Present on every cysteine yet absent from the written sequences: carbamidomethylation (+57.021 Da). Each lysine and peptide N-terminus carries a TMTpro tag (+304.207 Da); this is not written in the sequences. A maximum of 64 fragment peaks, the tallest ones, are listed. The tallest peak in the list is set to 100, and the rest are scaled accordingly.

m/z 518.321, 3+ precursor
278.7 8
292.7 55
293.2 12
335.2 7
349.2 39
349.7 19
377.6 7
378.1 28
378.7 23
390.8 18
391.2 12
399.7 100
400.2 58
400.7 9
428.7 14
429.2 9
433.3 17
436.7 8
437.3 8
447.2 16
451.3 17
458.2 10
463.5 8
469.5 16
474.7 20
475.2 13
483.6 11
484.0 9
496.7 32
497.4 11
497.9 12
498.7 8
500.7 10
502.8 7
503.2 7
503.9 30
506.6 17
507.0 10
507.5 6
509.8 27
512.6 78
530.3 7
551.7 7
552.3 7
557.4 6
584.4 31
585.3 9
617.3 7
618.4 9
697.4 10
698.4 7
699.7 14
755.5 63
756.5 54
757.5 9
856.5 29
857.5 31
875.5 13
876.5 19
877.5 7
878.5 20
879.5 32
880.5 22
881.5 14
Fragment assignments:
m/z 458.2: y4
m/z 557.4: y5 +V
m/z 755.5: y7 +PT
m/z 378.1: y7^2
m/z 856.5: y8 +T
m/z 428.7: y8^2
m/z 447.2: b2 +AA
m/z 584.4: b3 +H
m/z 292.7: b3^2
m/z 697.4: b4 +I
m/z 349.2: b4^2
m/z 399.7: b5^2 +T
m/z 512.6: prec-H2O^3
m/z 585.3: b3 13C
Candidates, best first:
#1 AAHITPTVVALR (99%)
Modifications: only the fixed ones
Molecular formula: C64[13C]7H122N18[15N]2O18
Calculated mass: 1551.9422 Da
Matched intensity: 39%
From protein: Glutamyl-tRNA reductase (hemA, A0A291QDA0)
Residues: 453-464
Protein's organism: Streptomyces formicae
Neutral mass: 1551.941 Da
Order taken from the database: A1-A2, P6-T7, V9-R12

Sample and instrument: Source organism: Streptomyces formicae. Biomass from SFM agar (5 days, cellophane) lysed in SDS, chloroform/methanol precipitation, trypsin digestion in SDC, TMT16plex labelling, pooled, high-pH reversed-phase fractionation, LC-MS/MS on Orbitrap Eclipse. Sample details: material: whole-cell biomass; medium: SFM agar; time: 5 days growth. Cleaved with trypsin. Fragmentation: CID; instrument: Orbitrap Eclipse. Low-resolution MS/MS; allow 0.5 m/z on fragment masses.